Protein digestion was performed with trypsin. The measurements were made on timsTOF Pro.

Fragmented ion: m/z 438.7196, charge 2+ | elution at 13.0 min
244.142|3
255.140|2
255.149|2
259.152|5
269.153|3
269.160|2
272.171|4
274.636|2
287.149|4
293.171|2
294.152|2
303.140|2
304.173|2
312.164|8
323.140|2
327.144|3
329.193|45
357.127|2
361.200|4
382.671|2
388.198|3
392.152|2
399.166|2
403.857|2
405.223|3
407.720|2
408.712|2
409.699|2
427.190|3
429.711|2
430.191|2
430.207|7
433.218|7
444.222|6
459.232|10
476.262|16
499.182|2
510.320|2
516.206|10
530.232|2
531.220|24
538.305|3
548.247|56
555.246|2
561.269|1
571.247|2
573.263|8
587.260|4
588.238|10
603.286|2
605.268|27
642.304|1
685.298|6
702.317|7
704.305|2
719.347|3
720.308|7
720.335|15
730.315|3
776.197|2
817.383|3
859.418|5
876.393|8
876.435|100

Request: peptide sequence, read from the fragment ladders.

For the precursor at m/z 438.7196 in charge state 2+, the neutral mass is 875.425 Da.

y ladder from the C-terminus, baseline water + proton = 19.018:
y2 272.171: +253.153 = perhaps P + R (order unknown)
y3 329.193: +57.022 = G
y4 444.222: +115.029 = D
y5 573.263: +129.041 = E
y6 720.335: +147.072 = F
Final y -> MH+: 156.10 = R

b-ion ladder, read starting at the N-terminus, from a single proton (1.007):
b2 304.173: +303.166 = perhaps F + R (order unknown)
b3 433.218: +129.045 = E
b4 548.247: +115.029 = D
b5 605.268: +57.021 = G
b6 702.317: +97.049 = P
MH+ minus water minus the last b ion: 156.10 = R

RFEDGPR, calculated mass 875.425 Da, is the peptide that was matched.

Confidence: confident
Assignments: 876.435 -> p | 548.247 -> b4 | 329.193 -> y3 | 605.268 -> b5 | 531.220 -> b4-17 | 720.335 -> y6 | 588.238 -> b5-17 | 573.263 -> y5 | 312.164 -> y3-17 | 430.207 -> p-17^2 | 702.317 -> b6 | 433.218 -> b3 | 685.298 -> b6-17 | 444.222 -> y4 | 587.260 -> b5-18 | 272.171 -> y2 | 287.149 -> b2-17 | 405.223 -> a3 | 427.190 -> y4-17 | 530.232 -> b4-18 | 255.149 -> y2-17 | 304.173 -> b2 | 555.246 -> y5-18 | 429.711 -> p-18^2 | 303.140 -> b5^2